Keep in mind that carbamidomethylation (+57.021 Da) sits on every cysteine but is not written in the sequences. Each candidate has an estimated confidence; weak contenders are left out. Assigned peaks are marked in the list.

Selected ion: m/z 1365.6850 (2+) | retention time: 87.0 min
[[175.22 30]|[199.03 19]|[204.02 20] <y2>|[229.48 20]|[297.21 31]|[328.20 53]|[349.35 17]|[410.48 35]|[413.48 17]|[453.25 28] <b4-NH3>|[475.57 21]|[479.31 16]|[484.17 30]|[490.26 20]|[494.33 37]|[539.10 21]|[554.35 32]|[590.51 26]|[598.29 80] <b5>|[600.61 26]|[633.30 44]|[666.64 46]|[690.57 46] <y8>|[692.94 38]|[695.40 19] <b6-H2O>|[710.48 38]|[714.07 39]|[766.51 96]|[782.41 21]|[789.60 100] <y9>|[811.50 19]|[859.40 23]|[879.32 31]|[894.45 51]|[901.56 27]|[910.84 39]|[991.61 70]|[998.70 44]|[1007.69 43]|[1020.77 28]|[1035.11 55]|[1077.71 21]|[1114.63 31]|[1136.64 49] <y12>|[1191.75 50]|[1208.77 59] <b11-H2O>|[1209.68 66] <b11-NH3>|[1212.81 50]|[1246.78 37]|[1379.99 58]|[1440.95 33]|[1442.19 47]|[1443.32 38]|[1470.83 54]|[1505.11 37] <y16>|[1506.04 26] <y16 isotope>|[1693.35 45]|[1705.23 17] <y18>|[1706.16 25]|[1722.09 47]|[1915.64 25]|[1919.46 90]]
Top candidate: QNNLQDVDVSIPLGTM[+15.9949]TVVTGPSGSGK
P(correct): 0.90
Mods: oxidation on M16
Molecular formula: C114H192N32O43S
Monoisotopic mass: 2729.3542 Da
Share of listed intensity explained: 23%
Bonds covered: 7 of 26
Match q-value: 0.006
Protein match: UvrABC system protein A (uvrA, Q46577)
Protein positions: 659-685
Protein's organism: Deinococcus radiodurans
Measured neutral mass: 2729.355 Da
Order not shown by the fragments: Q1-Q5, D6-V9, S10-I11, P12-T15, M16-V18, T20-S25, G26-K27

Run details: This sample is of Deinococcus radiodurans R1 = ATCC 13939 = DSM 20539 origin. Sample conditions: strain: R1 (ATCC 13939); material: whole-cell lysate; genotype: wild type; treatment: 8-oxoG-modified RNA bait; medium: TGY; time: harvested at OD600 0.8; extract: RNA affinity pull-down eluate. Enzymatic digestion was performed using trypsin. Fragmentation | HCD. Expect fragment mass errors of up to 0.5 m/z.